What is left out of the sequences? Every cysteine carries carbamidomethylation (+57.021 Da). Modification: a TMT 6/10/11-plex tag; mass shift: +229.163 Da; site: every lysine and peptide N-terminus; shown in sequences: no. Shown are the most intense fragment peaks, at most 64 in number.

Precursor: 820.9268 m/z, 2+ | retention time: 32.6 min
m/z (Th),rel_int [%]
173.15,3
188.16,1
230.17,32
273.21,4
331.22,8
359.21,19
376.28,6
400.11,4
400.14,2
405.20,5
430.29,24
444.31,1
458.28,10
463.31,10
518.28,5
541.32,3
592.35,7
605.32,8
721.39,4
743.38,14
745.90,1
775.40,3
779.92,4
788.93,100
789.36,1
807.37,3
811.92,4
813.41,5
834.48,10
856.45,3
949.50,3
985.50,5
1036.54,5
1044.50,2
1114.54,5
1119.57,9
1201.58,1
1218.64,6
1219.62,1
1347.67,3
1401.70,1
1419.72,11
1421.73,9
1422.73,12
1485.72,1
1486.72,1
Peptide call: EVM(+15.99)SDLEESK
Estimated probability: 0.99
Molecular formula: C63[13C]8H119N13[15N]2O26S | Mass error: +0.6 ppm | Explained intensity: 78% | Cleavages seen: 9 of 9 | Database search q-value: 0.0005 | Species: Rattus norvegicus | Observed mass: 1639.839 Da | Residues whose order the peaks leave open: none
Peak assignments:
* 788.93 = prec-64^2
* 230.17 = whole tag
* 430.29 = a2
* 359.21 = b1
* 743.38 = b5-64
* 463.31 = y2
* 834.48 = y5
* 458.28 = b2
* 1119.57 = y8-64
* 331.22 = a1
* 605.32 = b3
* 592.35 = y3
* 1218.64 = y9-64
* 376.28 = y1
* 985.50 = b7-64
* 1036.54 = y7
* 1114.54 = b8-64
* 811.92 = prec-18^2
* 721.39 = y4
* 949.50 = y6
* 541.32 = b3-64
* 807.37 = b5
* 1201.58 = b9-64
* 789.36 = b5-18

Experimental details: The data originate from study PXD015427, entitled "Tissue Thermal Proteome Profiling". In terms of species, the sample is from Rattus norvegicus. The sample was digested using trypsin. Recorded with HCD fragmentation (instrument: Q Exactive).